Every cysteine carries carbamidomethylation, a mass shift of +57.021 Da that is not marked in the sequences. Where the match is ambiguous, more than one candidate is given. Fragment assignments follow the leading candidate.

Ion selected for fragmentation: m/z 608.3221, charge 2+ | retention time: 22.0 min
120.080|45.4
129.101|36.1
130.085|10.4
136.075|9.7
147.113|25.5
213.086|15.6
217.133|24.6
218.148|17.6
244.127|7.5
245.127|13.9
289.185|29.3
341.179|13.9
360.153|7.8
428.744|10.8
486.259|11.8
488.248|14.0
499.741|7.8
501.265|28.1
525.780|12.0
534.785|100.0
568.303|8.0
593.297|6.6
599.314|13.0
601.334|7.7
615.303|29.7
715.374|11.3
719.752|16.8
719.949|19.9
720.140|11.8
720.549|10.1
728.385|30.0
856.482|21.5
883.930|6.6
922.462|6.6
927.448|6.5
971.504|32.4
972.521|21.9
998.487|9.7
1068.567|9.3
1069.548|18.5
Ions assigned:
147.113 → y(1) +K
218.148 → y(2) +A
289.185 → y(3) +A
501.265 → y(5) +PD
615.303 → y(6) +N
728.385 → y(7) +I
856.482 → y(8) +K
428.744 → y(8) 2+
971.504 → y(9) +D
486.259 → y(9) 2+
1068.567 → y(10) +P
534.785 → y(10) 2+
245.127 → b(2) +FP
360.153 → b(3) +D
488.248 → b(4) +K
601.334 → b(5) +I
715.374 → b(6) +N
927.448 → b(8) +PD
998.487 → b(9) +A
499.741 → b(9) 2+
129.101 → y(1)-H2O
130.085 → y(1)-NH3
525.780 → y(10)-H2O 2+
217.133 → a(2)
599.314 → p-H2O 2+
213.086 → PD internal
244.127 → DK internal
341.179 → PDK internal
568.303 → PDKIN internal
120.080 → imm F
Interpretation: FPDKINPDAAK (prob. 99%)
Explained intensity: 83%
Organism: Caenorhabditis elegans

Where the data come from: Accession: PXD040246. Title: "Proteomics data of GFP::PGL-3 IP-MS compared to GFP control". The sample was sourced from Caenorhabditis elegans. Conditions of this sample: material: embryos; treatment: heat stress (26 °C); extract: GFP-Trap immunoprecipitation. Proteins were digested with trypsin. The mass spectrometer used was Orbitrap Exploris 480, with HCD as the fragmentation method.